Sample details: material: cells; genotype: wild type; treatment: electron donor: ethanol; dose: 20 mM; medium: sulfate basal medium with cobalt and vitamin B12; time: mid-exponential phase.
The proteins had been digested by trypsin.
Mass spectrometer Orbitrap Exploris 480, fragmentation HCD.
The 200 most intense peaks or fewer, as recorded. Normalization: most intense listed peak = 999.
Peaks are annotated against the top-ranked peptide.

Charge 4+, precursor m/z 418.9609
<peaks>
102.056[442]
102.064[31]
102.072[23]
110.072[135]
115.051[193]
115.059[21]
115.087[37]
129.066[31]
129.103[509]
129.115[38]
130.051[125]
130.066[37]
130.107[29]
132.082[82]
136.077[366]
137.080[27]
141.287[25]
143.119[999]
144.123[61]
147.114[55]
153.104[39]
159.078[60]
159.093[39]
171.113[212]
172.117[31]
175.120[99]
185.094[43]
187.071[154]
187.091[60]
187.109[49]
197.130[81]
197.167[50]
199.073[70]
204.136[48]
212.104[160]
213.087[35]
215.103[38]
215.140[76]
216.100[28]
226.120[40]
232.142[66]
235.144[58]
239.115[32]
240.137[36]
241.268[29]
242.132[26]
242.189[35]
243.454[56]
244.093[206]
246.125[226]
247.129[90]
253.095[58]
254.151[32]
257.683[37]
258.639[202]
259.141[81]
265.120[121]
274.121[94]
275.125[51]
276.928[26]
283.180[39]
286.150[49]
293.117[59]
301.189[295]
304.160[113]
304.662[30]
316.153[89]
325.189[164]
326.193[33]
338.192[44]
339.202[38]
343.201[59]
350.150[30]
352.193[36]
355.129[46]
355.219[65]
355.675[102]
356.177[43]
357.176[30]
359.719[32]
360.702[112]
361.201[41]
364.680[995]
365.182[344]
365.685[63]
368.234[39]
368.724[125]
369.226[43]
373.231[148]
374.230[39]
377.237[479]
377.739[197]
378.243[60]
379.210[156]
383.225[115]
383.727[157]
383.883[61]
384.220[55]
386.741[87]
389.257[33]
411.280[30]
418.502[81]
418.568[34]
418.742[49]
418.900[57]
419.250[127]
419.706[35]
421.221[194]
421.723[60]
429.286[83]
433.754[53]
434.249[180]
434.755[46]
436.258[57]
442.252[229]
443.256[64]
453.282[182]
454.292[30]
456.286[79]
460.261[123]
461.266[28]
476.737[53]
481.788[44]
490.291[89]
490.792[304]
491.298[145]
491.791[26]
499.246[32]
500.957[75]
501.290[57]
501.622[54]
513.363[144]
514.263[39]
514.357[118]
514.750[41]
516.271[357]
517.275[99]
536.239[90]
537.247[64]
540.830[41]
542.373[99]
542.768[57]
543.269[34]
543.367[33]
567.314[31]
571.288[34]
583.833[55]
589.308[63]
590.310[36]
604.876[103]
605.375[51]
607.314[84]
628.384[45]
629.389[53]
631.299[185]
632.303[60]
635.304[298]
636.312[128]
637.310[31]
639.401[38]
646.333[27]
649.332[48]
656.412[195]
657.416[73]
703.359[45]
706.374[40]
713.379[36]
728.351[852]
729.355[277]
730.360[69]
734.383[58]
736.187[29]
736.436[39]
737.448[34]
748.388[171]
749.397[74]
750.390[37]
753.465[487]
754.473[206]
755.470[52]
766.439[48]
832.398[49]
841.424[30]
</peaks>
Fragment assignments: 102.056: immonium E | 110.072: immonium H | 129.115: immonium R | 175.120: y1 | 232.142: y2 | 242.132: b2-H2O | 243.454: y6 3+ | 244.093: int. EGG | 258.639: y4 2+ | 259.141: y4 2+ M+1 | 286.150: b5-H2O 2+ | 316.153: y5 2+ | 350.150: int. PDH | 355.219: b3-H2O | 355.675: y6-H2O 2+ | 356.177: y6-H2O 2+ M+1 | 357.176: int. GGEI | 361.201: y3-H2O | 364.680: y6 2+ | 365.182: y6 2+ M+1 | 365.685: y6 2+ M+2 | 373.231: b3 | 374.230: b3 M+1 | 379.210: y3 | 421.221: y7 2+ | 421.723: y7 2+ M+1 | 442.252: b4-H2O | 443.256: b4-H2O M+1 | 460.261: b4 | 461.266: b4 M+1 | 476.737: y8-H2O 2+ | 499.246: y4-NH3 | 514.263: y9 2+ | 516.271: y4 | 517.275: y4 M+1 | 542.768: y10 2+ | 543.269: y10 2+ M+1 | 571.288: b5-H2O | 589.308: b5 | 590.310: b5 M+1 | 631.299: y5 | 632.303: y5 M+1 | 646.333: b6 | 703.359: b7 | 728.351: y6 | 729.355: y6 M+1 | 730.360: y6 M+2 | 832.398: b8
Possible sequences:
1) KMLSEGGEIPDHFGR [99%]
Mods: none | Precursor mass error: +6.3 ppm | Matched intensity: 34% | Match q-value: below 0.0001 | Protein: sulfate adenylyltransferase (sat, A0A4P6HMC6) | Location: 384-398 | Order not shown by the fragments: K1-L3
Probably co-isolated: AVYEKDVLPNLKPGK/4 at m/z 418.49, with 147.114: y1 | 171.113: b2 | 204.136: y2 | 301.189: y3 | 429.286: y4 | 542.373: y5 | 656.412: y6 | 753.465: y7